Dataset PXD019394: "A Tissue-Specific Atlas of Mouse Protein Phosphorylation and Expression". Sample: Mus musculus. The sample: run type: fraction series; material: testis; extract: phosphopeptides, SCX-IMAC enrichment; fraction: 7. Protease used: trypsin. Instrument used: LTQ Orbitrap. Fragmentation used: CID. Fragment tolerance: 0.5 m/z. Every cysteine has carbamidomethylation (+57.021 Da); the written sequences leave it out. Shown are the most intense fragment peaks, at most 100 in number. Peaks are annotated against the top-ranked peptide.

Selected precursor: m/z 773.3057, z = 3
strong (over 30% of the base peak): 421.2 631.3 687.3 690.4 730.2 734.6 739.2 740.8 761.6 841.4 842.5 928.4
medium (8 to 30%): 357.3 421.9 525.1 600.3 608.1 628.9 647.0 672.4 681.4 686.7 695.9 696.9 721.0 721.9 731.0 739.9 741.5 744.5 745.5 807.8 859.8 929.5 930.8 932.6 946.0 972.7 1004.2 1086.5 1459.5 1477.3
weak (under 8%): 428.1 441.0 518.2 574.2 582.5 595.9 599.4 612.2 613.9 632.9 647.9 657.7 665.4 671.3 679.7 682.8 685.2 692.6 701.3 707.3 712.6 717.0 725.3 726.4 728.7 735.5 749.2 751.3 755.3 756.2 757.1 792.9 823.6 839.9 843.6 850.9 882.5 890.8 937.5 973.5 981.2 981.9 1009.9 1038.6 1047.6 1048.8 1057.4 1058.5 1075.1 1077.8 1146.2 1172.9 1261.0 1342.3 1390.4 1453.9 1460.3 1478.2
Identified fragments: 357.3 y3+, 421.2 y9++, 441.0 b4+, 525.1 b10-H3PO4++ or y5-H2O+, 600.3 y6+, 631.3 b11++, 647.0 b12-H3PO4++, 679.7 y14++, 685.2 b6+, 686.7 b12-H2O++, 687.3 y7+, 690.4 b13-H3PO4++, 695.9 b12++, 726.4 y8-H2O+, 730.2 b13-H2O++, 739.2 b13++, 740.8 p-H3PO4+++, 841.4 y9+, 842.5 y9+ 13C, 859.8 b16++, 928.4 y10+, 929.5 y10+ 13C, 932.6 b19-H3PO4++, 946.0 b18++, 1004.2 y19++, 1047.6 y20++, 1086.5 b21++, 1390.4 b12+, 1459.5 b13-H2O+, 1460.3 b13-H2O+ 13C, 1477.3 b13+, 1478.2 b13+ 13C
First choice: S[+79.9663]GSEDEM[+15.9949]KDADESPGSGDAPLK - tentative, 50%; alternatively SGS[+79.9663]EDEM[+15.9949]KDADESPGSGDAPLK - tentative, 45%
Localization is not certain.
From protein: Calmegin (Clgn, P52194) | Location: 580-601 | Protein's organism: Mus musculus